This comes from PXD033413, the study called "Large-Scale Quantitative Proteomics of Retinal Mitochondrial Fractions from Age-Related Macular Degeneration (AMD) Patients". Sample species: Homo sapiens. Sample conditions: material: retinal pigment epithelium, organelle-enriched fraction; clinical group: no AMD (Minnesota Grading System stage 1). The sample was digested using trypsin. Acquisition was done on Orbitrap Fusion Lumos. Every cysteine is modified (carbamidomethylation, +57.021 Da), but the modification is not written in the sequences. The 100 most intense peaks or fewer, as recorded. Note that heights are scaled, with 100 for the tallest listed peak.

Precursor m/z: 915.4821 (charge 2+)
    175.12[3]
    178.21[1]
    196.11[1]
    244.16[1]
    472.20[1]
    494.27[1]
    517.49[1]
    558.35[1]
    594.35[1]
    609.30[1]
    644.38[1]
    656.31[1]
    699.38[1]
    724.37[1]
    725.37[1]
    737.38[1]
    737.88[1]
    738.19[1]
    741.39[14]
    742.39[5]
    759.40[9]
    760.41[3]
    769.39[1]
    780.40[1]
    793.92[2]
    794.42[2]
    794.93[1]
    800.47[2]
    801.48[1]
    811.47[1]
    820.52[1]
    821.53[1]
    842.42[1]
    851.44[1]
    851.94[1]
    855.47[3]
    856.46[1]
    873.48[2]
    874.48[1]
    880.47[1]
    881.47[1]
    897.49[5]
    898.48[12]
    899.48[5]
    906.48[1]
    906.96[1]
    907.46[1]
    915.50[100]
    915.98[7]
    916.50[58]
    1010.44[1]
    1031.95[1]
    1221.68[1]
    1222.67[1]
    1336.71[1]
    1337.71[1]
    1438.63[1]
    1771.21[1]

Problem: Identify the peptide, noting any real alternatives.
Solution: KDLHDANTDLIGRHPK
P(correct): 0.99
Competing matches: n/a

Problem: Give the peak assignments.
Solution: y2 at 244.16 | b4 at 494.27 | y5 at 594.35 | b5 at 609.30 | b13(2+) at 725.37 | y13(2+) at 737.38 | y13(2+) M+1 at 737.88 | y14(2+) at 793.92 | y14(2+) M+1 at 794.42 | y7 at 820.52 | y7 M+1 at 821.53 | b15(2+) at 842.42 | y15(2+) at 851.44 | y15(2+) M+1 at 851.94 | parent-H2O(2+) at 906.48 | parent-NH3(2+) at 906.96 | parent-NH3(2+) M+1 at 907.46 | b9 at 1010.44 | y11 at 1221.68 | y11 M+1 at 1222.67 | y12 at 1336.71 | y12 M+1 at 1337.71